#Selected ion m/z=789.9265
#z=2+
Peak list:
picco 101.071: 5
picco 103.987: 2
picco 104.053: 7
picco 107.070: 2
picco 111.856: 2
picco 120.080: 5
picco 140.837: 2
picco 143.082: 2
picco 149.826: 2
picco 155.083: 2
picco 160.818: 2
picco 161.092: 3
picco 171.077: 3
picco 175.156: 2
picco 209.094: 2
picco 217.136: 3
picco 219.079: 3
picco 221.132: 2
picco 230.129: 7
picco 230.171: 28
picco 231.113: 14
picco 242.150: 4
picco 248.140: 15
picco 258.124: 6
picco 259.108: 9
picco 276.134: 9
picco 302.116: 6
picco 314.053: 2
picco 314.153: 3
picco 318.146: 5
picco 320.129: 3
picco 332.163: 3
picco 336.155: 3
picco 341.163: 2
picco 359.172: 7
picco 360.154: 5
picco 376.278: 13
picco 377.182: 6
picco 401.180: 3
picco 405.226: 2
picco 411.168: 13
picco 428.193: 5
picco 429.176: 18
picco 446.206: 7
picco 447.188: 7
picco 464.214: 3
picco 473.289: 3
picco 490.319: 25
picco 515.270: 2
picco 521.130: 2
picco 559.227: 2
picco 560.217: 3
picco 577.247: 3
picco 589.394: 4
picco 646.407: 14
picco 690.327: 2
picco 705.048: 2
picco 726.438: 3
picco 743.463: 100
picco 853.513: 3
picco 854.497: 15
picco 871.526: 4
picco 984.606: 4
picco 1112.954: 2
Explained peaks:
376.278: y1 +K(tmt)
490.319: y2 +N
589.394: y3 +V
646.407: y4 +G
743.463: y5 +P
871.526: y6 +Q
984.606: y7 +L
276.134: b2 +QF
377.182: b3 +T
464.214: b4 +S
473.289: y2-NH3
726.438: y5-NH3
854.497: y6-NH3
258.124: b2-H2O
259.108: b2-NH3
359.172: b3-H2O
360.154: b3-NH3
446.206: b4-H2O
447.188: b4-NH3
577.247: b5-H2O
690.327: b6-H2O
101.071: a1
248.140: a2
155.083: int PG
219.079: int SM
242.150: int LQ
302.116: int TSM-H2O
314.153: int SML-H2O
318.146: int FTS-H2O
320.129: int TSM
332.163: int SML
336.155: int FTS
104.053: Imm-M
120.080: Imm-F
230.171: intact tag
Proposed peptide: QFTSMLQPGVNK(tmt) - 99%
Mods: a TMT 6/10/11-plex tag on K12; Calculated monoisotopic mass: 1577.8439 Da; Share of listed intensity explained: 76%; Bonds covered: 10 of 11; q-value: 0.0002; Protein match: Potassium/sodium hyperpolarization-activated cyclic nucleotide-gated channel 1 (Hcn1, O88704); Location: 86-97; Observed mass: 1577.838 Da; Order not fixed by the main ion series: Q1-F2

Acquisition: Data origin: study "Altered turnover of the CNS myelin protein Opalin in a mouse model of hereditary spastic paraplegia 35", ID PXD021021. Material from Mus musculus was analysed. The study asks how loss of fatty acid 2-hydroxylase (FA2H), the cause of spastic paraplegia 35, changes the protein make-up of central nervous system myelin. Brain myelin from wild-type and FA2H knockout mice aged 6, 13 and 17 months was compared by TMT-labelled quantitative proteomics. Recorded for this sample: material: brain myelin; mixed conditions: wild type and FA2H knockout at 6, 13 and 17 months. The digest was prepared with trypsin. The data come from LTQ Orbitrap Velos. The software merged each recognised isotope cluster into one peak at charge 1.